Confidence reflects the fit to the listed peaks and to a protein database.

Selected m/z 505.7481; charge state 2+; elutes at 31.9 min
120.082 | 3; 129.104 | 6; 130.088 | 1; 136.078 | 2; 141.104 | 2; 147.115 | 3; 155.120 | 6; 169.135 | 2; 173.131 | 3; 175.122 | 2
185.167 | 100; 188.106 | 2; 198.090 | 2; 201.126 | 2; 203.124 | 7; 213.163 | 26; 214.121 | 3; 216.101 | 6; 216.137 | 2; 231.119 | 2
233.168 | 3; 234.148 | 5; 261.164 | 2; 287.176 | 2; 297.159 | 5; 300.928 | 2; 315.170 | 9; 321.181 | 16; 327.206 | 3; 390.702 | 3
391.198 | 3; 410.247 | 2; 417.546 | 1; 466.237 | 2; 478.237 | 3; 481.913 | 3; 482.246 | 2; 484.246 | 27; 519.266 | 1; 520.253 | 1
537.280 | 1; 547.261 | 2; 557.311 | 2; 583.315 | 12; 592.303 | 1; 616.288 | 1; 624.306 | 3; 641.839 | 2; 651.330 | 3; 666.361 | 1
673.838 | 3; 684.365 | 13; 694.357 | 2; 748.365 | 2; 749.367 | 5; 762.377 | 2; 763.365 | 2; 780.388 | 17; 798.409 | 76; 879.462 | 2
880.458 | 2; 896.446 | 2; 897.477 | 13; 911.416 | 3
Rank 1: VMENTNFR - 90%
PTMs: none
Precursor error: +16.3 ppm
Cleavages seen: 5 of 7
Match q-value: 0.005
Assignments:
120.08 F immonium
175.12 y1
203.12 a2
231.12 b2
537.28 y4
651.33 y5
911.42 y7
Looks chimeric with: LVNTVYSSK, 2+, precursor 505.79. Ions: y1 147.12, b2 213.16, y2 234.15, y3 321.18, b3 327.21, y4 484.25, y5 583.32, y6 684.37, y7 798.41, y8 897.48

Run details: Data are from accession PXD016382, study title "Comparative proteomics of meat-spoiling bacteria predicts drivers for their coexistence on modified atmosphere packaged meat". Sample conditions: material: bacterial cells; medium: meat simulation medium; time: exponential growth phase. Proteins were proteolysed with trypsin. The instrument in this experiment was Q Exactive HF-X; ions were fragmented by HCD.